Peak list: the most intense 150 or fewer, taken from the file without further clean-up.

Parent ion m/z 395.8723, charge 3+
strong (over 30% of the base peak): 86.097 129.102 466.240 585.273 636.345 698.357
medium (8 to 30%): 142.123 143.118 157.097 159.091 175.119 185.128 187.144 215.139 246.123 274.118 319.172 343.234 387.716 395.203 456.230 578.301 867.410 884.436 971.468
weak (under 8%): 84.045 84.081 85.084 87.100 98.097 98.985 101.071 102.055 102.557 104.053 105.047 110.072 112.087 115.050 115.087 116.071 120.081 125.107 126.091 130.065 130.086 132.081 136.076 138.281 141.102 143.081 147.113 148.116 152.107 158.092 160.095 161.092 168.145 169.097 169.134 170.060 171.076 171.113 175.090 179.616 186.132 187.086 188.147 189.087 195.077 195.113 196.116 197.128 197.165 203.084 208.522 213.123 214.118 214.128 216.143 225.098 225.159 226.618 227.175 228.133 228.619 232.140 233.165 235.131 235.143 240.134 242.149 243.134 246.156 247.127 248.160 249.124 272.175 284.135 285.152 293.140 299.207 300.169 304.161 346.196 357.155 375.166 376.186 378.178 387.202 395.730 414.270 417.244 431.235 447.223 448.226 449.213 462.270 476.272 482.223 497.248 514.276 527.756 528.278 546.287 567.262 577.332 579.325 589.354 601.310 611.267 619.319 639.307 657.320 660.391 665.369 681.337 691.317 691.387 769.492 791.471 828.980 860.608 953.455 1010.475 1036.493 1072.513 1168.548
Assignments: 175.119 y1; 232.140 y2; 319.172 y3; 456.230 y4; 228.619 y4++; 585.273 y5; 293.140 y5++; 698.357 y6; 884.436 y7; 971.468 y8; 1072.513 y9; 215.139 b2; 158.092 y1-NH3; 214.128 y2-H2O; 567.262 y5-H2O; 284.135 y5-H2O++; 681.337 y6-NH3; 867.410 y7-NH3; 953.455 y8-H2O; 527.756 y9-H2O++; 197.128 b2-H2O; 187.144 a2; 161.092 int TS-CO; 171.076 int TS-H2O; 189.087 int TS; 225.098 int HS; 243.134 int LE; 246.123 int SW-CO; 272.175 int WL-CO; 274.118 int SW; 300.169 int WL; 357.155 int TSW-H2O; 375.166 int TSW; 387.202 int SWL; 84.045 immonium E-H2O; 86.097 immonium L/I; 102.055 immonium E; 110.072 immonium H; 112.087 immonium R-NH3; 159.091 immonium W; 87.100 immonium L/I iso1; 160.095 immonium W iso1; 188.147 a2 iso1; 216.143 b2 iso1; 247.127 int SW-CO iso1
Likeliest peptide: ITSWLEHSGR, confident
Molecular formula: C52H80N16O16 | Monoisotopic mass: 1184.5938 Da | Cleavages seen: 9 of 9 | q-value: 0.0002 | Source protein: Putative amino acid transporter (NVIE_026360, A0A060HP80) | Position in protein: 660-669 | Organism: Nitrososphaera viennensis | Residues whose order the peaks leave open: none

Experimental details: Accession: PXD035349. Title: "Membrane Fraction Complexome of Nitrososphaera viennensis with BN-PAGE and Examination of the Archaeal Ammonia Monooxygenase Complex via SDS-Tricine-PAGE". The sample was prepared from Nitrososphaera viennensis EN76. Recorded for this sample: strain: EN76; material: membrane fraction; medium: freshwater medium with ammonium chloride and pyruvate; setting: continuous bioreactor culture; extract: n-dodecyl-beta-D-maltoside solubilised membrane proteins, gel bands. The peptides come from proteins digested with trypsin. Instrument for these spectra: Q Exactive HF. Fragments with a clear isotope pattern were recalculated as singly charged ions.